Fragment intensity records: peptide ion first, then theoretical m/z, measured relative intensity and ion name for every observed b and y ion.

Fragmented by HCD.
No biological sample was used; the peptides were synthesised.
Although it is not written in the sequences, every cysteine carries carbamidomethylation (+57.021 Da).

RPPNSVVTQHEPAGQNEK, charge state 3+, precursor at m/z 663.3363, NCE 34
147.113	9	y1
276.155	5	y2
326.182	5	b6^2+
390.198	8	y3
426.240	12	b8^2+
505.239	9	y9^2+
552.289	7	b5
558.799	22	b10^2+
575.278	7	y5
623.320	53	b11^2+
646.315	8	y6
651.357	16	b6
707.365	8	b13^2+
743.368	100	y7
750.426	16	b7
851.473	15	b8
872.411	13	y8
979.532	58	b9
1009.470	9	y9
1245.633	10	b11

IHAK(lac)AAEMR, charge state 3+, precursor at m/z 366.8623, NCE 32
175.119	86	y1
251.150	46	b2
261.655	53	b4^2+
297.174	16	b5^2+
306.159	79	y2
322.187	52	b3
389.200	1	y6^2+
435.202	100	y3
493.248	5	y8^2+
506.239	54	y4
522.303	47	b4
577.276	37	y5
593.341	49	b5
664.378	11	b6

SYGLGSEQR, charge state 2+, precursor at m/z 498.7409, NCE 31
175.119	24	y1
251.103	35	b2
303.178	11	y2
308.124	43	b3
345.182	2	y6^2+
373.693	2	y7^2+
421.208	1	b4
432.220	3	y3
455.225	1	y8^2+
478.230	1	b5
519.252	7	y4
576.274	68	y5
689.358	16	y6
746.379	100	y7
909.442	1	y8

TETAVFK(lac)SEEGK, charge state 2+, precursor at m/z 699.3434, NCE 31
147.113	16	y1
204.134	19	y2
231.098	89	b2
332.145	29	b3
333.177	7	y3
375.187	5	y6^2+
403.182	24	b4
425.221	2	b7^2+
448.722	10	y7^2+
462.219	9	y4
498.256	6	y8^2+
502.251	13	b5
533.259	2	b9^2+
533.774	2	y9^2+
549.251	50	y5
584.298	4	y10^2+
626.291	1	b11^2+
649.319	1	b6
749.368	35	y6
896.436	100	y7
936.467	1	b8
995.504	47	y8
1066.542	20	y9
1167.589	52	y10
1194.552	1	b10
1296.632	1	y11

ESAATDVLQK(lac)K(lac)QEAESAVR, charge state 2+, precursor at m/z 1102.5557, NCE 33
175.119	34	y1
217.082	14	b2
274.187	14	y2
288.119	30	b3
345.224	16	y3
359.156	15	b4
432.257	33	y4
561.299	21	y5
575.231	19	b6
632.336	31	y6
674.299	9	b7
761.379	22	y7
889.437	59	y8
915.442	11	b9
1089.553	100	y9
1289.670	70	y10
1417.728	68	y11
1530.812	70	y12
1629.881	16	y13
1744.908	18	y14
1845.955	8	y15

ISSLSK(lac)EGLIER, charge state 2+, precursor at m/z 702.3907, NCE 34
175.119	28	y1
201.123	28	b2
288.155	23	b3
304.162	13	y2
401.239	4	b4
417.246	11	y3
458.759	3	y7^2+
502.275	2	y8^2+
530.330	6	y4
558.817	4	y9^2+
587.351	49	y5
716.394	56	y6
874.452	3	b8
916.510	40	y7
1003.542	100	y8
1116.626	20	y9
1203.658	32	y10
1290.690	33	y11

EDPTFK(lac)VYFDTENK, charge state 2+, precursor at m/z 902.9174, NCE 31
147.113	25	y1
245.077	27	b2
261.156	50	y2
342.130	19	b3
390.198	28	y3
491.246	50	y4
508.240	11	y8^2+
590.246	37	b5
600.285	28	b9^2+
606.273	50	y5
608.298	2	y9^2+
681.832	8	y10^2+
753.341	68	y6
780.883	13	y12^2+
790.362	35	b6
916.405	100	y7
1015.473	92	y8
1215.589	43	y9
1314.589	9	b10
1362.658	30	y10
1415.637	7	b11
1463.705	4	y11

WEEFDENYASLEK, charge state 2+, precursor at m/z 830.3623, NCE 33
147.113	53	y1
276.155	34	y2
316.129	100	b2
389.239	18	y3
445.172	35	b3
476.271	90	y4
547.309	70	y5
710.372	45	y6
824.415	35	y7
953.457	40	y8
1068.484	70	y9
1215.553	70	y10
1344.595	82	y11
1473.638	25	y12

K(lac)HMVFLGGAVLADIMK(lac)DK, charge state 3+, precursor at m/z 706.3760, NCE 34
147.113	11	y1
262.140	17	y2
338.182	15	b2
443.236	12	b7^2+
462.256	47	y3
469.223	15	b3
471.747	22	b8^2+
507.265	15	b9^2+
568.291	18	b4
593.296	41	y4
706.374	38	b13^2+
706.380	38	y5
715.360	26	b5
821.407	48	y6
828.436	22	b15^2+
828.444	22	b6
885.465	8	b7
892.444	83	y7
942.487	43	b8
1005.529	55	y8
1013.524	100	b9
1104.597	10	y9
1112.592	33	b10

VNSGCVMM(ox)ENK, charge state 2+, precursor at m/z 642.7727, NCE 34
147.113	34	y1
214.119	88	b2
261.156	64	y2
358.172	10	b4
390.198	31	y3
537.234	37	y4
668.274	100	y5
767.343	63	y6
984.395	31	y8